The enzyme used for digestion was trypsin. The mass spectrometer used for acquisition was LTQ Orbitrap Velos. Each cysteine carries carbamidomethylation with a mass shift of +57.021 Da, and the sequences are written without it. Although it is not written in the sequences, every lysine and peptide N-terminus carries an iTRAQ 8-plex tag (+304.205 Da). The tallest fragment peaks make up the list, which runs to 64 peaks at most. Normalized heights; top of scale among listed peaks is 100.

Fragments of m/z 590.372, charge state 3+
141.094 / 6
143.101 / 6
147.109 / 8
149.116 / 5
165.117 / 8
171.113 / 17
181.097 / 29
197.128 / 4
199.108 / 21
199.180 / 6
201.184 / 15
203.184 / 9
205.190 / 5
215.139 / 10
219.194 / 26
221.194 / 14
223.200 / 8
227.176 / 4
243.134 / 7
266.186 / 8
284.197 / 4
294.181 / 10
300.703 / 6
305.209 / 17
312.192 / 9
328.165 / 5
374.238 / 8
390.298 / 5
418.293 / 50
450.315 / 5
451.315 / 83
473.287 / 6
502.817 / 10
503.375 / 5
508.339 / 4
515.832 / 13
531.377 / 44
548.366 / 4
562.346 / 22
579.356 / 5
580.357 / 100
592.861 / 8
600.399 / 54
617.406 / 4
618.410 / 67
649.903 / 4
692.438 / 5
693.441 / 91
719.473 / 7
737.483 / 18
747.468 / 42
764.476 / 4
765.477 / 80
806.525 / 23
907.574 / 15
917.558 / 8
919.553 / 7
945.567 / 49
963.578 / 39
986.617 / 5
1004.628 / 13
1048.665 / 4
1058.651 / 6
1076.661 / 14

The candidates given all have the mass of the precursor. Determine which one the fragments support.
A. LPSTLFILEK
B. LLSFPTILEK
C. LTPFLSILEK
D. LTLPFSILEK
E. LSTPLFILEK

B = LLSFPTILEK. Matches (b and y ions) = 7 for A, 13 for B, 7 for C, 7 for D and 7 for E.

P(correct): 0.99
Peak assignments: [(451.315, "y1"), (580.357, "y2"), (693.441, "y3"), (806.525, "y4"), (907.574, "y5"), (1004.628, "y6"), (502.817, "y6++"), (418.293, "b1"), (531.377, "b2"), (618.410, "b3"), (765.477, "b4"), (963.578, "b6"), (1076.661, "b7"), (562.346, "y2-H2O"), (986.617, "y6-H2O"), (600.399, "b3-H2O"), (747.468, "b4-H2O"), (945.567, "b6-H2O"), (1058.651, "b7-H2O"), (390.298, "a1"), (737.483, "a4"), (1048.665, "a7"), (171.113, "int PT-CO"), (181.097, "int PT-H2O"), (197.128, "int TI-H2O"), (199.108, "int PT"), (199.180, "int IL-CO"), (215.139, "int TI"), (227.176, "int IL"), (243.134, "int LE"), (294.181, "int PTI-H2O"), (312.192, "int PTI"), (305.209, "cleaved tag")]